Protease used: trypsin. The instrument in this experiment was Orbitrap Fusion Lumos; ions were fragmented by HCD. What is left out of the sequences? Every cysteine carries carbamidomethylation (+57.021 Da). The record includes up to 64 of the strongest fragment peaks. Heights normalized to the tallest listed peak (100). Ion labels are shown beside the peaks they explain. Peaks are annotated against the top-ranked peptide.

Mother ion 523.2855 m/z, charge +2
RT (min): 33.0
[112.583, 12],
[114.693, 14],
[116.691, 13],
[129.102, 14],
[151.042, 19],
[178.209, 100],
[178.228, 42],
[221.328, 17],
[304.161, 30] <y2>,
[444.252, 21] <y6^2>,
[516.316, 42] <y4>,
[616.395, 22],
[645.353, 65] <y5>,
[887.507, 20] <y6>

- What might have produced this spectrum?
  ASK(gg)ELVER
Estimated confidence: very strong, 99%

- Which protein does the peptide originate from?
  Eukaryotic translation initiation factor 3 subunit B (EIF3B, P55884), residues 742 to 749.

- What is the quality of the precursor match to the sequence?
  The mass error is +0.1 ppm, as the calculated m/z is 523.2855.

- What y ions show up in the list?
  y2, y4, y5 and y6.